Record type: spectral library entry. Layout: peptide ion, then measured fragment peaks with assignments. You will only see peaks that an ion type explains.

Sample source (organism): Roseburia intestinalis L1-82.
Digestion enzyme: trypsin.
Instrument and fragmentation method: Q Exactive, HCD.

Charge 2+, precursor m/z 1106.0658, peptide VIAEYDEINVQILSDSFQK
1) 173.092, 174 <int(AE-CO)>
2) 185.128, 177 <int(IA)>
3) 185.165, 944 <a2+>
4) 201.087, 498 <int(AE)>
5) 201.123, 149 <int(LS)>
6) 213.160, 999 <b2+>
7) 214.118, 105 <int(NV)>
8) 228.134, 179 <int(IN)>
9) 235.107, 97 <int(SF)>
10) 242.150, 89 <int(QI)>
11) 245.076, 220 <int(DE)>
12) 257.161, 144 <y2-H2O+>
13) 258.145, 264 <y2-NH3+>
14) 275.171, 182 <y2+>
15) 276.134, 92 <int(FQ)>
16) 279.097, 184 <int(YD)>
17) 284.197, 550 <b3+>
18) 314.171, 250 <int(IAE)>
19) 342.177, 166 <int(NVQ)>
20) 358.161, 146 <int(DEI)>
21) 364.149, 212 <int(AEY)>
22) 385.245, 103 <a4+>
23) 390.129, 125 <int(EYD-H2O)>
24) 408.140, 319 <int(EYD)>
25) 413.239, 330 <b4+>
26) 422.240, 171 <y3+>
27) 455.261, 174 <int(INVQ)>
28) 479.177, 206 <int(AEYD)>
29) 509.272, 568 <y4+>
30) 537.182, 126 <int(EYDE)>
31) 624.300, 238 <y5+>
32) 691.332, 94 <b6+>
33) 711.330, 804 <y6+>
34) 820.372, 229 <b7+>
35) 824.414, 761 <y7+>
36) 937.499, 434 <y8+>
37) 1048.534, 281 <y9-NH3+>
38) 1065.559, 443 <y9+>
39) 1146.567, 137 <b10+>
40) 1164.628, 244 <y10+>
41) 1261.650, 117 <y11-NH3+>
42) 1278.670, 855 <y11+>
43) 1391.752, 286 <y12+>
44) 1520.800, 173 <y13+>
45) 1635.824, 389 <y14+>
46) 1798.885, 258 <y15+>
47) 1998.965, 107 <y17+>
Probability: 99%